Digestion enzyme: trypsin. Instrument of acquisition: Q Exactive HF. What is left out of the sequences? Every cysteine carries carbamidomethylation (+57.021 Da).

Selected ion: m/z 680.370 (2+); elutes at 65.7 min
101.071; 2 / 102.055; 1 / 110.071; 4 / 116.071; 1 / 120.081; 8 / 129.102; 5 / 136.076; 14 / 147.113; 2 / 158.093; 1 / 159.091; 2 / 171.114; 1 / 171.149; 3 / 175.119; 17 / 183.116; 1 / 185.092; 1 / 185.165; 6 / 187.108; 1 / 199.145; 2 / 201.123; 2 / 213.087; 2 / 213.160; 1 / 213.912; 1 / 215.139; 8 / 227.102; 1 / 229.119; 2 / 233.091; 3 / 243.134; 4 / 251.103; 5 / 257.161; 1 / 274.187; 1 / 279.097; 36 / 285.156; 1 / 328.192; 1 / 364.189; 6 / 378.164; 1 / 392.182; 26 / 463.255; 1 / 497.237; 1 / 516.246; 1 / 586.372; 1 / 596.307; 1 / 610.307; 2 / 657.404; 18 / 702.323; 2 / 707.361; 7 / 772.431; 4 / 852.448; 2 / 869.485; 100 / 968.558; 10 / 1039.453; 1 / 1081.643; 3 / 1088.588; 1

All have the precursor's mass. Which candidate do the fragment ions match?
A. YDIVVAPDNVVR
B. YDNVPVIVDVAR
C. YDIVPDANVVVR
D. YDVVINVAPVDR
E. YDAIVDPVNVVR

The answer is C, YDIVPDANVVVR. Tally of matched b and y ions: 7 for A, 3 for B, 10 for C, 4 for D and 5 for E.

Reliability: confident
Annotated peaks: 869.49: y8; 279.10: b2; 392.18: b3; 657.40: y6; 175.12: y1; 136.08: Y immonium; 968.56: y9; 185.17: internal IV-CO; 364.19: a3; 251.10: a2; 772.43: y7; 171.15: internal VV-CO; 1081.64: y10; 229.12: internal DI; 199.15: internal VV; 213.09: internal PD; 201.12: internal DI-CO; 257.16: y2-NH3; 213.16: internal IV; 497.24: internal PDANV; 586.37: y5; 158.09: y1-NH3; 596.31: internal PDANVV; 285.16: internal ANV; 185.09: internal PD-CO; 274.19: y2